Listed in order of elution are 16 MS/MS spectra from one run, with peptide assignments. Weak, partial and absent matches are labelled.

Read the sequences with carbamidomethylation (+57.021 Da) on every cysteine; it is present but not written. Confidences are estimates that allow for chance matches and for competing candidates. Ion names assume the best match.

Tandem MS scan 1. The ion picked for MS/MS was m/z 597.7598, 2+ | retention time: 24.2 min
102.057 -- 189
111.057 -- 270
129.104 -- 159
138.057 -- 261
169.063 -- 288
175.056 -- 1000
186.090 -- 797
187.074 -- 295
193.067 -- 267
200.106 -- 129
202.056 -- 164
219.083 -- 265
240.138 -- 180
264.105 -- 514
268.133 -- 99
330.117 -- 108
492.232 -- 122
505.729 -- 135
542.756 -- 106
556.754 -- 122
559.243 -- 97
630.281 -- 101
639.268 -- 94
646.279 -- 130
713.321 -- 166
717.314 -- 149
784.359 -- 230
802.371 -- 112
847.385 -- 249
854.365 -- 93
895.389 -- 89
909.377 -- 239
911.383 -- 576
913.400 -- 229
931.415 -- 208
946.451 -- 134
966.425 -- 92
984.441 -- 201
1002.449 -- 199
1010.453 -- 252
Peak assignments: no ion series assigned
Peptide candidates:
1. NMEQFSM(ox)YK at M+1, probability 0.45

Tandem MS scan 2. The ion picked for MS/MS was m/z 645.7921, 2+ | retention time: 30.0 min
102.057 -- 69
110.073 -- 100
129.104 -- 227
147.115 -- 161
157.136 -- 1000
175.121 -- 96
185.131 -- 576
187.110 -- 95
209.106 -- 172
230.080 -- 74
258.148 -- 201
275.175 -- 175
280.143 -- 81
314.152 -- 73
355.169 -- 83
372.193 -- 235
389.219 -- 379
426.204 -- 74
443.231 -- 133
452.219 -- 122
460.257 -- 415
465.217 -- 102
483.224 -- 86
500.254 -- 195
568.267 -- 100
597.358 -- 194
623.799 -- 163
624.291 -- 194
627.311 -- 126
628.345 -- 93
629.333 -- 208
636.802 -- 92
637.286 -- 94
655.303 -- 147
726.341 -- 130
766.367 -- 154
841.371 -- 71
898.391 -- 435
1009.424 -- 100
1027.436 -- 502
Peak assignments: 147.115 y1 +K; 465.217 y4 +CSA; 766.367 y7 +GMI; 452.219 y8^2 +H; 230.080 b2 +(carb)-GE; 129.104 y1-18; 102.057 Imm-E; 110.073 Imm-H
Peptide candidates:
1. (carb)-GEASHGMICSAK, probability 0.35

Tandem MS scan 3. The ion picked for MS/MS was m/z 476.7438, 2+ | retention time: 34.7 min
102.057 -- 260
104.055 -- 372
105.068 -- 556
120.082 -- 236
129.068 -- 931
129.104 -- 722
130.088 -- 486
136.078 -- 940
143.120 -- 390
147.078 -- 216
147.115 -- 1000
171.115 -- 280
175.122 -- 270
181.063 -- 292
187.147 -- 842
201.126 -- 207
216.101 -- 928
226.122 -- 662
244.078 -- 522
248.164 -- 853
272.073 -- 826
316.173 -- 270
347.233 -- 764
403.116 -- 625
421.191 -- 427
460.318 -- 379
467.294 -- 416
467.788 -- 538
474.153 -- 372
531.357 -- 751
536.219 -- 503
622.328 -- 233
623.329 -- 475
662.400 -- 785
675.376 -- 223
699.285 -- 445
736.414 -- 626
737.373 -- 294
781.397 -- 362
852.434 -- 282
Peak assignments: 147.115 y1 +K; 248.164 y2 +T; 347.233 y3 +V; 460.318 y4 +I; 531.357 y5 +A; 662.400 y6 +M; 129.104 y1-18; 130.088 y1-17; 272.073 b2-18; 403.116 b3-18; 474.153 b4-18; 102.057 a1; 316.173 int MAI; 104.055 Imm-M
Peptide candidates:
1. ECMAIVTK at M+1, probability 0.99
PTMs: only the fixed ones
Bond coverage: 6 of 7
Residues the ladder does not order: E1-C2

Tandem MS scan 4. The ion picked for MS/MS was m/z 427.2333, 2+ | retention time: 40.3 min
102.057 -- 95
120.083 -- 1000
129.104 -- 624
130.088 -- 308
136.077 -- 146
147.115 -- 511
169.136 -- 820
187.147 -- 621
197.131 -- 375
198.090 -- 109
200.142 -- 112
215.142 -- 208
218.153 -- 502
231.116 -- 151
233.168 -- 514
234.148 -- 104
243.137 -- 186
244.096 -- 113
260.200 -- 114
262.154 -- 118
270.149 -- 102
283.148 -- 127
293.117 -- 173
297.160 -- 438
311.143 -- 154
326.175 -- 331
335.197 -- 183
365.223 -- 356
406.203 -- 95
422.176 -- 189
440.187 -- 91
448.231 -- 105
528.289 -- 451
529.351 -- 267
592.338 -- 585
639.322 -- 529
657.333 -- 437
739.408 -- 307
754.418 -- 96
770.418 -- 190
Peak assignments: 147.115 y1 +K; 218.153 y2 +A; 365.223 y3 +F; 528.289 y4 +Y; 657.333 y5 +E; 770.418 y6 +L; 197.131 b2 +T(-h2o)L; 326.175 b3 +E; 129.104 y1-18; 130.088 y1-17; 200.142 y2-18; 639.322 y5-18; 169.136 a2; 215.142 int LE-28; 243.137 int LE; 283.148 int YF-28; 293.117 int EY; 311.143 int YF; 406.203 int LEY; 422.176 int EYF-18; 440.187 int EYF; 102.057 Imm-E; 120.083 Imm-F; 136.077 Imm-Y
Peptide candidates:
1. T(-h2o)LEYFAK, probability 0.90
PTMs: dehydration on T1
Bond coverage: 6 of 6
Residues the ladder does not order: none

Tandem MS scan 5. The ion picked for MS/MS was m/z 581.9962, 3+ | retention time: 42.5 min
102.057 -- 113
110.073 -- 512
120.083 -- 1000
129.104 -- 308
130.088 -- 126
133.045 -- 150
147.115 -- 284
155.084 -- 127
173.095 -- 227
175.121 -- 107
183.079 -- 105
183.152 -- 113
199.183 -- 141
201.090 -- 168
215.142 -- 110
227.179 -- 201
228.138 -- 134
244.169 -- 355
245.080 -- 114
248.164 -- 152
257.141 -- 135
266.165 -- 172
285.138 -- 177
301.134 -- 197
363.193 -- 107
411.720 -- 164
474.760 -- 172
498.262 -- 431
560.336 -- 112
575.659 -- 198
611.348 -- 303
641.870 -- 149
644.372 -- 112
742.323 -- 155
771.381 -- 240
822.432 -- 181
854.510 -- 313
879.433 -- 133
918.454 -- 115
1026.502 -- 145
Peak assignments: 147.115 y1 +K; 244.169 y2 +P; 644.372 y6; 854.510 y8 +PI; 560.336 y10^2 +HK; 641.870 y11^2 +Y; 201.090 b2 +EA; 129.104 y1-18; 130.088 y1-17; 183.079 b2-18; 102.057 a1; 173.095 a2; 575.659 p-18^3; 215.142 int LT; 266.165 int HK; 301.134 int YH; 611.348 int PIEGLT; 110.073 Imm-H; 120.083 Imm-F
Peptide candidates:
1. EAFLYHKPIEGLTPK at M+1, probability 0.99
PTMs: none
Bond coverage: 7 of 14
Residues the ladder does not order: E1-A2, F3-L4, H6-K7, P8-I9, E10-T13

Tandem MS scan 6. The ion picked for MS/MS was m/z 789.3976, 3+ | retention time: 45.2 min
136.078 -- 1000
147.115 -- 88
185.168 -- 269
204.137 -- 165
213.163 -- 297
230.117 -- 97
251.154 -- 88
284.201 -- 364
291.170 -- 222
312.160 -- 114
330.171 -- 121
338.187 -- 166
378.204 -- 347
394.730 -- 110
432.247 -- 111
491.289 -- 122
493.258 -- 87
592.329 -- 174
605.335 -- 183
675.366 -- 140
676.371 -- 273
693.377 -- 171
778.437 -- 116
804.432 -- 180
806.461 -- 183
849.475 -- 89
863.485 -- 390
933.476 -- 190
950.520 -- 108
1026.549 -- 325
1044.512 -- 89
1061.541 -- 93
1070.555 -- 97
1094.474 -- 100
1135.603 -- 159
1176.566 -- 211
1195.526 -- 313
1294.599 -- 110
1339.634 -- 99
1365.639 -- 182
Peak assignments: 147.115 y1 +K; 204.137 y2 +G; 291.170 y3 +S; 378.204 y4 +S; 491.289 y5 +L; 605.335 y6 +N; 676.371 y7 +A; 804.432 y8 +Q; 933.476 y9 +E; 1061.541 y10 +Q; 1176.566 y11 +D; 1339.634 y12 +Y; 251.154 b2 +HL; 493.258 b5 +GAN; 592.329 b6 +V; 693.377 b7 +T; 806.461 b8 +L; 863.485 b9 +G; 432.247 b9^2; 1026.549 b10 +Y; 1044.512 y10-17; 675.366 b7-18; 338.187 b7-18^2; 394.730 b8-18^2; 136.078 Imm-Y
Peptide candidates:
1. HLGANVTLGYYDQEQANLSSGK at M+1, probability 0.99
PTMs: none
Bond coverage: 18 of 21
Residues the ladder does not order: H1-L2, G3-N5

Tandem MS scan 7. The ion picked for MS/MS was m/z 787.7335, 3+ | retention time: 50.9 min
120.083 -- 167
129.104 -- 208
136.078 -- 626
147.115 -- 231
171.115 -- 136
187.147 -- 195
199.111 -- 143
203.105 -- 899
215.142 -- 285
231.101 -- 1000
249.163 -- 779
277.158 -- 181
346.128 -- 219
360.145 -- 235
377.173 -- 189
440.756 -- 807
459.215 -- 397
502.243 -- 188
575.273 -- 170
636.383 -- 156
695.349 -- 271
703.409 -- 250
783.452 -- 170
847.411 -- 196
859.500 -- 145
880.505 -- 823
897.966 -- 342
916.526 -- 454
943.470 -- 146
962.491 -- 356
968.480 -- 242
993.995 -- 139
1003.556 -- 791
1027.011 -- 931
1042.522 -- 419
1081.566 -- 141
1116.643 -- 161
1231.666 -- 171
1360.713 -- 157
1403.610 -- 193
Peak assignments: 147.115 y1 +K; 968.480 y9; 1081.566 y10 +L; 943.470 y17^2; 993.995 y18^2 +T; 1042.522 y19^2 +P; 695.349 y19^3; 277.158 b2 +YL; 129.104 y1-18; 249.163 a2; 120.083 Imm-F; 136.078 Imm-Y
Peptide candidates:
1. YLPTATNYHFALGANSSELYK at M+1, probability 0.90
PTMs: none
Bond coverage: 6 of 20
Residues the ladder does not order: Y1-L2, A5-A11, G13-Y20

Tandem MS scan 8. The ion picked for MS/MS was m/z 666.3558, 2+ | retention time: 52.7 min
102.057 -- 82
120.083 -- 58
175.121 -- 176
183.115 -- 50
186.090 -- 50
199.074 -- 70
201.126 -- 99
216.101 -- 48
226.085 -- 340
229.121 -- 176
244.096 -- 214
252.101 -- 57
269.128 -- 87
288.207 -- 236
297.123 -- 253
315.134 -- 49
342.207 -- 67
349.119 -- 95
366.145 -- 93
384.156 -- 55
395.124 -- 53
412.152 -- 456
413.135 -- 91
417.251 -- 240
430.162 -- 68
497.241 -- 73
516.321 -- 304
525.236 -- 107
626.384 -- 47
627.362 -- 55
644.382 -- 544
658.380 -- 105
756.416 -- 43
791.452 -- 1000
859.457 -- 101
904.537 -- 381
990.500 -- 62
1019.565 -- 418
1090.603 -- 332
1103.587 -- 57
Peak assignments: 175.121 y1 +R; 658.380 y6; 859.457 y8 +SN; 990.500 y9 +M; 1103.587 y10 +L; 229.121 b2 +VE; 342.207 b3 +L; 201.126 a2; 102.057 Imm-E
Peptide candidates:
1. VELMSNPAALMR, probability 0.85
PTMs: none
Bond coverage: 5 of 11
Residues the ladder does not order: V1-E2, S5-N6, P7-M11

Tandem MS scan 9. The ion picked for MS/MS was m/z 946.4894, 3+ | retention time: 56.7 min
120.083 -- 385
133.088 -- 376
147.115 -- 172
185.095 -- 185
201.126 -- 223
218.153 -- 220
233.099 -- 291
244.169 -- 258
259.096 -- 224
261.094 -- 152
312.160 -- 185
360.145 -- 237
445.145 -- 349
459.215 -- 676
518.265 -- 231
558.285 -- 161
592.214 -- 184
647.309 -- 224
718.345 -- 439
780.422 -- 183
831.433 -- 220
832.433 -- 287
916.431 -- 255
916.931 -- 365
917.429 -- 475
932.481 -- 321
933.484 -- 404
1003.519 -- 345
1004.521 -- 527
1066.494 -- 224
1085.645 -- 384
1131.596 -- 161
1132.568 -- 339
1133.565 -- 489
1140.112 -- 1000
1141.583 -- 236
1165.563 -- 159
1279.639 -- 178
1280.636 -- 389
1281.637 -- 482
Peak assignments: 147.115 y1 +K; 218.153 y2 +A; 1140.112 y21^2; 201.126 b2 +VT; 459.215 b4 +EE; 558.285 b5 +V; 1131.596 y21-17^2; 312.160 b3-18
Peptide candidates:
1. VTEEVPASILQNHENVVIIMDESAAK at M+1, probability 0.30
2. VTEEVPASILQNHEN(deam)VVIIMDESAAK, probability 0.15
3. VTEEVPASILQN(deam)HENVVIIMDESAAK, probability 0.10

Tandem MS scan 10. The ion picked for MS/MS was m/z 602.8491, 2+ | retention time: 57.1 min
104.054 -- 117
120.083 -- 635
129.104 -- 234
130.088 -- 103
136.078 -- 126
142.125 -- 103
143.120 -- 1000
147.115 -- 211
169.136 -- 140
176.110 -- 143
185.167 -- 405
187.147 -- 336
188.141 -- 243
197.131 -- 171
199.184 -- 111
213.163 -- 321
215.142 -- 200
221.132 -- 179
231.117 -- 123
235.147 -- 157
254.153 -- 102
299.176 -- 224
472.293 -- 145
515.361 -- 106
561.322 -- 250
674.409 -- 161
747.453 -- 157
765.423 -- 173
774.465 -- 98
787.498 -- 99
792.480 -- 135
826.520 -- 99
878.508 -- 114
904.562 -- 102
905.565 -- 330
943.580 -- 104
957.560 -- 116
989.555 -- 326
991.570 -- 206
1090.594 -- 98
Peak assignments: 561.322 y4; 674.409 y5 +L; 787.498 y6 +L; 989.555 y8 +SD; 1090.594 y9 +T; 215.142 b2 +LT; 197.131 b2-18; 187.147 a2
Peptide candidates:
1. LTSDLLWLSR at M+1, probability 0.99
PTMs: none
Bond coverage: 5 of 9
Residues the ladder does not order: S3-D4, W7-R10

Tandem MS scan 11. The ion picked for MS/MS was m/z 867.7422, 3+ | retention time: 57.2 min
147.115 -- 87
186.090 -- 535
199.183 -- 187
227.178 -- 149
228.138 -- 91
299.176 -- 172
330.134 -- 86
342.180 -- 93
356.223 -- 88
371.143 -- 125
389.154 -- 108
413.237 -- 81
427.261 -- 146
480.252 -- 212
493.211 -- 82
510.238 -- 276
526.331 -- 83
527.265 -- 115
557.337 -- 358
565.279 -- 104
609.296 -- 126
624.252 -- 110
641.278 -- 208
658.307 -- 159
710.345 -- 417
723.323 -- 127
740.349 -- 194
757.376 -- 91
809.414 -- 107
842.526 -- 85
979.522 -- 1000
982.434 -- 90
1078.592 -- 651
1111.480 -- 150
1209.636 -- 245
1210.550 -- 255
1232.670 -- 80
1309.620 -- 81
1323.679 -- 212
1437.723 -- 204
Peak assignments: no ion series assigned
Peptide candidates: unknown

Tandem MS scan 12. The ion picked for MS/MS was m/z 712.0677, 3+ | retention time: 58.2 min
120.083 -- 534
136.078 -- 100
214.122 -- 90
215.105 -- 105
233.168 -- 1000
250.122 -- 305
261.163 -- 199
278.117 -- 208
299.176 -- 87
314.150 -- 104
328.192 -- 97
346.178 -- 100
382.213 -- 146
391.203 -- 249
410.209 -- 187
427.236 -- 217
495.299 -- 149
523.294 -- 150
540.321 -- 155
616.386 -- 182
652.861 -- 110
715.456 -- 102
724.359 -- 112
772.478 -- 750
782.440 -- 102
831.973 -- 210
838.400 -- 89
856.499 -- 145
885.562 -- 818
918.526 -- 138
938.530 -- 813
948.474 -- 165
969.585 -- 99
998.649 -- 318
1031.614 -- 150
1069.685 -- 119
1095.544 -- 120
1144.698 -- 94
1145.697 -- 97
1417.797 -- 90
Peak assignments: 724.359 y6; 838.400 y7 +N; 856.499 b8; 969.585 b9 +L; 382.213 b3-17; 136.078 Imm-Y
Peptide candidates:
1. RIESVASLLVNLNPDTTYK at M+1, probability 0.80

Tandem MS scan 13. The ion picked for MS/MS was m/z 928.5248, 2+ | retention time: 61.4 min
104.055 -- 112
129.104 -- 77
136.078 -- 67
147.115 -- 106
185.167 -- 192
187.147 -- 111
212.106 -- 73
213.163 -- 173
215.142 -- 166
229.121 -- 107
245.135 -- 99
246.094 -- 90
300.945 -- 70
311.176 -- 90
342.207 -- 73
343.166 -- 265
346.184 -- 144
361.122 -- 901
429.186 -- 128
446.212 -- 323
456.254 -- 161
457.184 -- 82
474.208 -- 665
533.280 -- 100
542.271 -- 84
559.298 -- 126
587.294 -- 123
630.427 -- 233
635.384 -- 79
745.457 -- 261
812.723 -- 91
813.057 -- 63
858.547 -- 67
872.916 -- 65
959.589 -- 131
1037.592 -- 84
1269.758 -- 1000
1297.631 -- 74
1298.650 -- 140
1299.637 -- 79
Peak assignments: 147.115 y1 +K; 630.427 y6; 745.457 y7 +N(deam); 858.547 y8 +I; 959.589 y9 +T; 1269.758 y12 +PNV; 635.384 y12^2; 246.094 b2 +MN; 361.122 b3 +D; 474.208 b4 +L; 587.294 b5 +I; 129.104 y1-18; 457.184 b4-17; 446.212 a4; 559.298 a5; 185.167 int VL-28; 187.147 int TI-28; 212.106 int PN; 213.163 int VL; 215.142 int TI; 229.121 int DL; 311.176 int PNV; 342.207 int DLI; 343.166 int NDL; 456.254 int NDLI; 104.055 Imm-M
Peptide candidates:
1. MNDLIPNVTIN(deam)GTVLLK, probability 0.99
PTMs: deamidation on N11
Bond coverage: 9 of 16
Residues the ladder does not order: M1-N2, P6-V8, G12-L16

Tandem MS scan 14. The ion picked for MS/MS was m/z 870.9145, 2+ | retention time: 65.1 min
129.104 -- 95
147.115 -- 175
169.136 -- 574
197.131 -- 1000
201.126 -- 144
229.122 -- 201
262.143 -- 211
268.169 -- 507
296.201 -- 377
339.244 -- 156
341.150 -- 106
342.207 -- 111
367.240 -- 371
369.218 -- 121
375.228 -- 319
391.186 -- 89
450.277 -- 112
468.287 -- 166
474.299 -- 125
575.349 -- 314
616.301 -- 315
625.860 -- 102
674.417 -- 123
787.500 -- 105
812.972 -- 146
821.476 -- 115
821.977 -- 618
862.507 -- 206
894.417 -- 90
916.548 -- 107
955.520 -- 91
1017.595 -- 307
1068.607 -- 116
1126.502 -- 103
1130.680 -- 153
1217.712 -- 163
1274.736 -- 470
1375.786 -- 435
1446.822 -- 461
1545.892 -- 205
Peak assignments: 147.115 y1 +K; 391.186 y3 +N(deam)E; 616.301 y5 +PQ; 894.417 y7 +FM; 1126.502 y9 +TM; 229.122 b2 +DL; 342.207 b3 +L; 129.104 y1-18; 201.126 a2
Peptide candidates:
1. DLLCLTMFMPQN(deam)EK, probability 0.70

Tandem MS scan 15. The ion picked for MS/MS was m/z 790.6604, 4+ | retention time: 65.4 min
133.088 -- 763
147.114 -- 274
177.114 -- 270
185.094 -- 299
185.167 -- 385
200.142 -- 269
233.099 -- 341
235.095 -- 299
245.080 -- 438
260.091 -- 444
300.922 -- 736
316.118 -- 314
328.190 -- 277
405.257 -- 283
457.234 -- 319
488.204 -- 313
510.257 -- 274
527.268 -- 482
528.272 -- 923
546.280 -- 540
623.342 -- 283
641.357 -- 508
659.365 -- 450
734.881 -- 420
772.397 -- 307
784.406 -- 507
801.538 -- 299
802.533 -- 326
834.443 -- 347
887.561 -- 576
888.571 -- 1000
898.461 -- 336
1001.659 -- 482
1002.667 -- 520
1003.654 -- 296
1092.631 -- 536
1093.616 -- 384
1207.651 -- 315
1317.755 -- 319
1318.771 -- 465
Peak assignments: 734.881 y13^2; 784.406 y14^2 +V; 898.461 y16^2 +EV; 328.190 b3 +IVD; 185.167 a2
Peptide candidates:
1. IVDIYYPGLDDVEVVASNLTGFEVTHHR at M+1, probability 0.60

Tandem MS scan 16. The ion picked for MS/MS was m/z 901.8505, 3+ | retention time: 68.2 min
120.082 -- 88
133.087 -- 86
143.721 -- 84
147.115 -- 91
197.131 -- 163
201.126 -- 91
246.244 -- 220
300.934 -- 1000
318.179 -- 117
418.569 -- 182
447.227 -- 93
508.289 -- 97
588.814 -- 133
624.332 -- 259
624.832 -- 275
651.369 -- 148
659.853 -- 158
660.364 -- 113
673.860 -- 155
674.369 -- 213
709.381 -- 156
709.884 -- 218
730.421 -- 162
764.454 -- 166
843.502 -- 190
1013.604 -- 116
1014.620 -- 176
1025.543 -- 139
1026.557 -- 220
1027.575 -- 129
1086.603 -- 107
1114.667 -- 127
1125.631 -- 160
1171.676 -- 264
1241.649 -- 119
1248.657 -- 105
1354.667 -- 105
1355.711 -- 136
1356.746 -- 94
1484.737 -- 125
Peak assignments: 147.115 y1 +K; 730.421 y6; 843.502 y7 +L; 1013.604 y9 +GI; 1114.667 y10 +T; 1171.676 y11 +G; 197.131 b2 +VP; 588.814 b11^2; 624.332 b12^2 +A; 673.860 b13^2 +V; 709.381 b14^2 +A; 120.082 Imm-F; 624.832 b12^2 M+1; 709.884 b14^2 M+1
Peptide candidates:
1. VPVFAAEHPLDAVALGTGILLENINK at M+2, probability 0.90
PTMs: none
Bond coverage: 11 of 25
Residues the ladder does not order: V1-P2, V3-D11, G18-I19, L21-N25

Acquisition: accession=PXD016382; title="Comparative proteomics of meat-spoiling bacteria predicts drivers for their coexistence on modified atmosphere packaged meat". Experimental condition: material: bacterial cells; medium: meat simulation medium; time: exponential growth phase. The peptides come from proteins digested with trypsin. Recorded with HCD fragmentation (instrument: Q Exactive HF-X).